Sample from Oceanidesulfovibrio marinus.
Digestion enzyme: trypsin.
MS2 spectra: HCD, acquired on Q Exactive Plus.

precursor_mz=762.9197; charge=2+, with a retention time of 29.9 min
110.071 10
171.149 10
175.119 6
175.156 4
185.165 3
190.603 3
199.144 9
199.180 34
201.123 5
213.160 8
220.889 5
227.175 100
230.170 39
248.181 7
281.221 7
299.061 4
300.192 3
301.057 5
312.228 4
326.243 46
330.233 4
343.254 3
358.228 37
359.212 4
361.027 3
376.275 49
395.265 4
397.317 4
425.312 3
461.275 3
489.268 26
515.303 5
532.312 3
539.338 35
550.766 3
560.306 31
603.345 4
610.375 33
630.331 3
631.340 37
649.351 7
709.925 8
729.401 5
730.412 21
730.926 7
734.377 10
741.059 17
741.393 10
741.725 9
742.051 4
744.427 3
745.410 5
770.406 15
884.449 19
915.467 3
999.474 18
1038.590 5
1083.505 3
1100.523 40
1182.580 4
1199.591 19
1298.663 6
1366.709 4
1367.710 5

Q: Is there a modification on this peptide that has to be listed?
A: Yep: a TMT 6/10/11-plex tag on the N-terminus and a TMT 6/10/11-plex tag on K10.

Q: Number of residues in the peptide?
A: Number of residues: 10.

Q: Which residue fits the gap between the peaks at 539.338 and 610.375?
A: The distance between the peaks is 71.037, which fits the residue mass of alanine (A), 71.037.

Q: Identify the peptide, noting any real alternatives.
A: (+229.16)-IGDVEGDAYK(+229.16)
Estimated confidence: 0.99

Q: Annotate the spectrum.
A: 230.170 is whole tag, 343.254 is b1, 376.275 is y1, 515.303 is b3, 539.338 is y2, 610.375 is y3, 915.467 is b7, 1182.580 is y9

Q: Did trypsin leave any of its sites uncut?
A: No, none.

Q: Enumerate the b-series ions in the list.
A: b1, b3 and b7.